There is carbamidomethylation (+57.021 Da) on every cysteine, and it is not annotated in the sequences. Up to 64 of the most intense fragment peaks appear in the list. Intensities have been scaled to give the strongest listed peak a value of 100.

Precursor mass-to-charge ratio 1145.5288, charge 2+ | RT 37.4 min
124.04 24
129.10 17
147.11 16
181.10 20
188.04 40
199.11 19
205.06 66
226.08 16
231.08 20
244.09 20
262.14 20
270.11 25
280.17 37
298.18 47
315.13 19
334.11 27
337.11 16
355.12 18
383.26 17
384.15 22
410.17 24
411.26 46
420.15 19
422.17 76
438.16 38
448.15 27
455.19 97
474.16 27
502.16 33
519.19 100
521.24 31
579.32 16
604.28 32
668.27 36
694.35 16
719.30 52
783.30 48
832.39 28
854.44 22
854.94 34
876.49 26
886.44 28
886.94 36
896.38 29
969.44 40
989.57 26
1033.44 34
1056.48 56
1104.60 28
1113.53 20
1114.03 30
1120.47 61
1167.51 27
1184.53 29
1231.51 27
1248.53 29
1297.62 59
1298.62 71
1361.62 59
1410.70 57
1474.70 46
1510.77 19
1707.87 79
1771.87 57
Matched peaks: 147.11 [y1 +K] | 262.14 [y2 +D] | 422.17 [y3 +C] | 521.24 [y4 +V] | 668.27 [y5 +M[Oxidation]] | 783.30 [y6 +D] | 896.38 [y7 +I] | 1033.44 [y8 +H] | 1120.47 [y9 +S] | 1248.53 [y10 +Q] | 1361.62 [y11 +L] | 1474.70 [y12 +I] | 1771.87 [y15 +PTV] | 886.44 [y15++] | 205.06 [b2 +GM[Oxidation]] | 334.11 [b3 +E] | 448.15 [b4 +N] | 519.19 [b5 +A] | 129.10 [y1-H2O] | 604.28 [y5-CH4SO] | 719.30 [y6-CH4SO] | 832.39 [y7-CH4SO] | 969.44 [y8-CH4SO] | 1056.48 [y9-CH4SO] | 1184.53 [y10-CH4SO] | 1231.51 [y10-NH3] | 1297.62 [y11-CH4SO] | 1410.70 [y12-CH4SO] | 1707.87 [y15-CH4SO] | 854.44 [y15-CH4SO++] | 270.11 [b3-CH4SO] | 384.15 [b4-CH4SO] | 455.19 [b5-CH4SO] | 502.16 [b5-NH3] | 420.15 [a4] | 1113.53 [precursor-CH4SO++] | 280.17 [PTV-H2O internal] | 298.18 [PTV internal] | 315.13 [ENA internal] | 411.26 [PTVI internal] | 854.94 [y15-CH4SO++ isotope] | 886.94 [y15++ isotope] | 1114.03 [precursor-CH4SO++ isotope] | 1298.62 [y11-CH4SO isotope]
Top candidate: GM[Oxidation]ENAPTVILQSHIDM[Oxidation]VCDK
ID confidence: 99%
Competing matches: nothing close
Mods: oxidation on M2 and oxidation on M16 | Elemental formula: C94H156N26O34S3 | Calculated monoisotopic mass: 2289.0439 Da | Mass error: -0.4 ppm | Explained intensity: 80% | Backbone bonds with an ion: 16 of 19 | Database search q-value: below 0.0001

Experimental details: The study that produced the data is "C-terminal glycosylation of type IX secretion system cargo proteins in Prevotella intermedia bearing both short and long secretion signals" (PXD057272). Sampled organism(s): Prevotella intermedia ATCC 25611 = DSM 20706. Recorded for this sample: strain: ATCC 25611; medium: brain-heart infusion and tryptic soy broth with hemin, vitamin K and cysteine; time: 24 h growth. Digestion protease: trypsin. For these measurements the instrument was Orbitrap Fusion Lumos.